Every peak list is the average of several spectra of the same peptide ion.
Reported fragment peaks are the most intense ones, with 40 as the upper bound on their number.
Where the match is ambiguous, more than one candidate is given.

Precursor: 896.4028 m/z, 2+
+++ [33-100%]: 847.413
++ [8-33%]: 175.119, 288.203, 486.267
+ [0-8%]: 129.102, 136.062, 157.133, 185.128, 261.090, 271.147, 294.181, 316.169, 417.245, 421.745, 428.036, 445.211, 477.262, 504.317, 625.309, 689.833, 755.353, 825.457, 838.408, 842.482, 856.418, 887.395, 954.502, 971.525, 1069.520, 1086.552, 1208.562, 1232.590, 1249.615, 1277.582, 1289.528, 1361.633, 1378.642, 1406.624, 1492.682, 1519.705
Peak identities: a2 at 157.13, y1 at 175.12, b2 at 185.13, internal ME at 261.09, y2 at 288.20, b3 at 316.17, y3 at 417.25, y7-H3PO4^2 at 421.75, b4 at 445.21, y4-H3PO4 at 486.27, y10-H3PO4^2 at 625.31, y11-H3PO4^2 at 689.83, y12-H3PO4^2 at 755.35, y7-H3PO4 at 842.48, prec-H3PO4^2 at 847.41, prec-H2O^2 at 887.40, y8-H3PO4 at 971.53, y9-H3PO4 at 1086.55, b10 at 1208.56, y10-H3PO4 at 1249.62, b11-H3PO4 at 1277.58, b12-H3PO4 at 1406.62, b13-H3PO4 at 1519.71
ID: ALMEYDESLRS[Phospho]ELR
ID confidence: 0.70
Lower-ranked matches: ALMEYDES[Phospho]LRSELR (confidence 0.30)
Same sequence; the site is what is uncertain.
Protein match: Small ribosomal subunit protein uS9 (rpsI, P0A7X3)

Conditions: Taxon: Escherichia coli. Dissociation method: HCD.